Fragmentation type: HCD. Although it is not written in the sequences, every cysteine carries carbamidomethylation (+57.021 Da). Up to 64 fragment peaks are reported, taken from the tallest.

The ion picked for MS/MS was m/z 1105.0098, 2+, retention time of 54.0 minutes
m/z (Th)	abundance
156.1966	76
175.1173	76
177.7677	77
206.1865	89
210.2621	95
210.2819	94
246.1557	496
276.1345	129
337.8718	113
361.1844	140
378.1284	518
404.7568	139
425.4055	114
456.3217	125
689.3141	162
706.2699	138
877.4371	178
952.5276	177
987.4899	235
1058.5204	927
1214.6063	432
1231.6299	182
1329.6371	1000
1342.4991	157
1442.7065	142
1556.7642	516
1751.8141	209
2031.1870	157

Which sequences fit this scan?
DDFFQNLDGVANALDNVDAR
Posterior probability: 0.99

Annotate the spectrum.
y1 (175.1173), y2 (246.1557), internal FQ (276.1345), y3 (361.1844), b3 (378.1284), y6 (689.3141), y9 (987.4899), y10 (1058.5204), y12 (1214.6063), y13 (1329.6371), y14 (1442.7065), y15 (1556.7642)

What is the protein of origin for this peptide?
Ubiquitin-like modifier-activating enzyme 1 (UBA1, P22314), residues 562 to 581.